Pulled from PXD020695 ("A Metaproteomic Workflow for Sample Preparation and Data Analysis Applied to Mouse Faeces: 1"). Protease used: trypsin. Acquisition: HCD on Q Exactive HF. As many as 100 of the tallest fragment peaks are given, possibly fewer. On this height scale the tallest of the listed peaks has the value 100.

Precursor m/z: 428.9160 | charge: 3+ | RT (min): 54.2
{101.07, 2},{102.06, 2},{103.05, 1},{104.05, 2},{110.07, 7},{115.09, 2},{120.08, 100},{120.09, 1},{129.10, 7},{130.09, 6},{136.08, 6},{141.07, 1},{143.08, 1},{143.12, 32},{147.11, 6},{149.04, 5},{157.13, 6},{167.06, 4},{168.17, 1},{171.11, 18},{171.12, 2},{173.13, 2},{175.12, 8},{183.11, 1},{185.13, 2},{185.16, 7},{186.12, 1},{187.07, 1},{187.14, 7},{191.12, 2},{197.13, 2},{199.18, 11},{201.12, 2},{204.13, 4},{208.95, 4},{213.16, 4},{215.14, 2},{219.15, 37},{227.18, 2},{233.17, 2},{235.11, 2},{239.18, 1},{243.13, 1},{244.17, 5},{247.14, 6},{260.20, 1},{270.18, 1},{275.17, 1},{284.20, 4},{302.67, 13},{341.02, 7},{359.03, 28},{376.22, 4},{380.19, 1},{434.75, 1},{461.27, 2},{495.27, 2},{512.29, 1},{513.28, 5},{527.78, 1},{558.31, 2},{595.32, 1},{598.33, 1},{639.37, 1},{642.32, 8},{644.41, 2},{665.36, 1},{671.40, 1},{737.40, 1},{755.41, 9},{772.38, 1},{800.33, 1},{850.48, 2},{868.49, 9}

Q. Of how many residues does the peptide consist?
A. 12 residues in total.

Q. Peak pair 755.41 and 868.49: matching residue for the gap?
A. The observed gap, 113.08, agrees with the residue mass of leucine or isoleucine (L/I), 113.08.

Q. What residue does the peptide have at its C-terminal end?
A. Residue: lysine (K).

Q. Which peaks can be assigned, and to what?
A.
- E immonium, 102.06
- H immonium, 110.07
- F immonium, 120.08
- y1-H2O, 129.10
- y1-NH3, 130.09
- internal-VA-CO, 143.12
- y1, 147.11
- internal-VA, 171.11
- internal-VL-CO, 185.16
- y2-H2O, 186.12
- internal-LI-CO, 199.18
- y2, 204.13
- internal-VL, 213.16
- internal-IE-CO, 215.14
- a2, 219.15
- internal-LI, 227.18
- internal-IE, 243.13
- b2, 247.14
- internal-VAV, 270.18
- y3, 275.17
- internal-AVL, 284.20
- y4, 376.22
- internal-IEH, 380.19
- y8(2+), 434.75
- y5-H2O, 495.27
- y5, 513.28
- y6, 642.32
- y7-H2O, 737.40
- y7, 755.41
- y8-H2O, 850.48
- y8, 868.49

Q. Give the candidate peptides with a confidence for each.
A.
  FVAVLIEHTAGK: 0.99

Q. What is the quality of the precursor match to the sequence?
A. theoretical_mz=428.9152; error=+1.9 ppm.

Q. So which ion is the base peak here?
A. Assignment for m/z 120.08: F immonium, i.e. the immonium ion of phenylalanine.